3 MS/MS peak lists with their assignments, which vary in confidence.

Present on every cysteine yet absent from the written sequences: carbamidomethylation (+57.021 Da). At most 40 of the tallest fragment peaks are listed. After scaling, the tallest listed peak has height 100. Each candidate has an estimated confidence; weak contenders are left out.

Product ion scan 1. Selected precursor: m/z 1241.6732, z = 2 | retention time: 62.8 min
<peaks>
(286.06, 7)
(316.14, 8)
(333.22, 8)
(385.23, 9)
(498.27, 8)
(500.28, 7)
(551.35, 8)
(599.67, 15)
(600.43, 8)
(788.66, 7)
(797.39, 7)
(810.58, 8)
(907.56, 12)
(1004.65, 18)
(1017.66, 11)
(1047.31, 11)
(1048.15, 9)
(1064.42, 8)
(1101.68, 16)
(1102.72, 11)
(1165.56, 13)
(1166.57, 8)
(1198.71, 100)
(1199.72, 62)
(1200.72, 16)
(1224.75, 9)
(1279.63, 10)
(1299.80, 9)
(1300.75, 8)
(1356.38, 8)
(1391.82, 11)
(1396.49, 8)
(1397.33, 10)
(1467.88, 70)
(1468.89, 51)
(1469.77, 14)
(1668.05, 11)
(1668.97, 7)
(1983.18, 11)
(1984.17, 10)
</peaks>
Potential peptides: {"GEVLTPAFSLPATPPPPPPPAVSSR": 0.90}
Monoisotopic mass: 2481.3268 Da; Share of listed intensity explained: 70%; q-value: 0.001; Organism: Trypanosoma brucei; Precursor neutral mass: 2481.332 Da
Fragment assignments: 286.06 is b3+, 500.28 is b5+, 797.39 is b8-H2O+, 810.58 is y8+, 907.56 is y9+, 1004.65 is y10+, 1101.68 is y11+, 1102.72 is y11+ M+1, 1165.56 is b12-H2O+, 1166.57 is b12-H2O+ M+1, 1198.71 is y12+, 1199.72 is y12+ M+1, 1299.80 is y13+, 1300.75 is y13+ M+1, 1467.88 is y15+, 1468.89 is y15+ M+1, 1668.05 is y17+, 1668.97 is y17+ M+1, 1983.18 is y20+, 1984.17 is y20+ M+1

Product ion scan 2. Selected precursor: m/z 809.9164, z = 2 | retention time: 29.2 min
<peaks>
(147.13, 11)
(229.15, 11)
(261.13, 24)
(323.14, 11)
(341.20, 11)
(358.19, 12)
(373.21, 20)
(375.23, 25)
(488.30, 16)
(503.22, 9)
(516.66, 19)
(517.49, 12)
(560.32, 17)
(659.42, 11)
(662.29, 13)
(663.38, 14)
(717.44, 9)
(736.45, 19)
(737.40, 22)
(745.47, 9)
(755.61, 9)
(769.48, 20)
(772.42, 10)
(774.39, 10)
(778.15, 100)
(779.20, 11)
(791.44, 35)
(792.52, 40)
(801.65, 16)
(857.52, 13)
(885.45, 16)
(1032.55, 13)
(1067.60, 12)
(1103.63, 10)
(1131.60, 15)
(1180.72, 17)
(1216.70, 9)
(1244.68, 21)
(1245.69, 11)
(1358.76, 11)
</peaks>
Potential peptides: {"TQEREQIM[Oxidation]VLNNK": 0.99}
Monoisotopic mass: 1617.8145 Da; Share of listed intensity explained: 33%; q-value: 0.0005; Precursor neutral mass: 1617.818 Da
Fragment assignments: 147.13 is y1+, 261.13 is y2+, 341.20 is b3-H2O+, 358.19 is y3-NH3+, 375.23 is y3+, 488.30 is y4+, 717.44 is y6-NH3+, 772.42 is b6+, 857.52 is a7+, 885.45 is b7+, 1032.55 is b8+, 1131.60 is b9+, 1216.70 is a10+, 1244.68 is b10+, 1245.69 is b10+ M+1, 1358.76 is b11+

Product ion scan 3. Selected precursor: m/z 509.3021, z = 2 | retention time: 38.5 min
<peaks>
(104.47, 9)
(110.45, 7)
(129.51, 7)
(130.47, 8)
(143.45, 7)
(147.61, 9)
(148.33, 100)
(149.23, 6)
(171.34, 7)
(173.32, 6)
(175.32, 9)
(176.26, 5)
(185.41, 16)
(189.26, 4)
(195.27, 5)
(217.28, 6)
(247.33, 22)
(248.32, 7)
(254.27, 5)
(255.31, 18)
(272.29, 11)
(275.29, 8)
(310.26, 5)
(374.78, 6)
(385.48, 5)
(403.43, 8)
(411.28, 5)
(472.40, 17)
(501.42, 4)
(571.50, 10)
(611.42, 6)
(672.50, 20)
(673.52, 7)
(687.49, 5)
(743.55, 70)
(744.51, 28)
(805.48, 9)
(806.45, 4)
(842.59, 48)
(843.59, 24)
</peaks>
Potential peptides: {"GLTISEAAKK": 0.55}
Precursor neutral mass: 1016.590 Da
Fragment assignments: 171.34 is b2+, 254.27 is b3-H2O+, 272.29 is b3+, 275.29 is y2+, 385.48 is b4+, 472.40 is b5+, 672.50 is b7+, 673.52 is b7+ M+1, 743.55 is b8+, 744.51 is b8+ M+1

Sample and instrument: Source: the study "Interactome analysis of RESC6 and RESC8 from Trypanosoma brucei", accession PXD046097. Species: Trypanosoma brucei. Biotin labelling (100 µM, 20 min), mitochondrial isolation, streptavidin bead pulldown, SDS-aided on-bead precipitation and trypsin digestion; nano-LC on a 65 cm CSH C18 column, Orbitrap Fusion Lumos, DDA with HCD and ion trap MS2. Proteins were digested with trypsin. MS instrument: Orbitrap Fusion Lumos | fragmentation: HCD. Fragments were measured at unit resolution, so match them within 0.5 m/z.